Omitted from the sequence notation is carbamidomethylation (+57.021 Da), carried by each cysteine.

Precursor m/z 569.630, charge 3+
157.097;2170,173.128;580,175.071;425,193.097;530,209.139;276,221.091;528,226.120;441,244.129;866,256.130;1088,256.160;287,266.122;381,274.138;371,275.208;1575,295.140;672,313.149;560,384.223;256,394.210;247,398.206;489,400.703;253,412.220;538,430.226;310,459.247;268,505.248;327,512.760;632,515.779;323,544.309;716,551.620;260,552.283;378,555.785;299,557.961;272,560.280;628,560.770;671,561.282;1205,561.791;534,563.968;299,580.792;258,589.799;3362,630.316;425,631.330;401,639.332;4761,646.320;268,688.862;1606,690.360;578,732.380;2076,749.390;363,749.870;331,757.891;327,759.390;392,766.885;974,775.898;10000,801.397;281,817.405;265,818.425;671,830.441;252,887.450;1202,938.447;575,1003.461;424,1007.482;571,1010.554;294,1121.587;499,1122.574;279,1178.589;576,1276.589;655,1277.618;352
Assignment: GVSSVVGPHGAGASPGDKK
Estimated probability: 99%
PTMs: none
Share of listed intensity explained: 74%
Backbone bonds with an ion: 13 of 18
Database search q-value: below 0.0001
Protein match: DIS3-like exonuclease 2 (Dis3l2, A0A9J7GSM0)
Location: 18-36
Neutral mass: 1705.868 Da
Stretches of unproven order: G1-V2, G12-A13, P15-D17
Fragment annotation: 775.898 (y17^2); 639.332 (y14^2); 589.799 (y13^2); 157.097 (b2); 732.380 (y16^2); 688.862 (y15^2); 275.208 (y2); 561.282 (y12^2); 887.450 (y10); 256.130 (int ASP); 766.885 (y17-H2O^2); 244.129 (b3); 544.309 (y5); 512.760 (y11^2); 1178.589 (y13); 1007.482 (y11-NH3); 313.149 (b4-H2O); 412.220 (b5-H2O); 1121.587 (y12); 226.120 (b3-H2O); 175.071 (int SS); 630.316 (y14-H2O^2); 631.330 (y6); 759.390 (y8); 266.122 (int HGA); 552.283 (y12-H2O^2); 274.138 (int VSS); 430.226 (b5); 580.792 (y13-H2O^2); 830.441 (y9)

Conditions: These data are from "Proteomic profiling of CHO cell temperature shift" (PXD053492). Species: Cricetulus griseus. Recorded for this sample: strain: CHO-K1 (monoclonal antibody producing); material: cells; medium: SFM-II; treatment: 37 °C (no shift). The protease used was trypsin. MS instrument: Orbitrap Eclipse | fragmentation: HCD.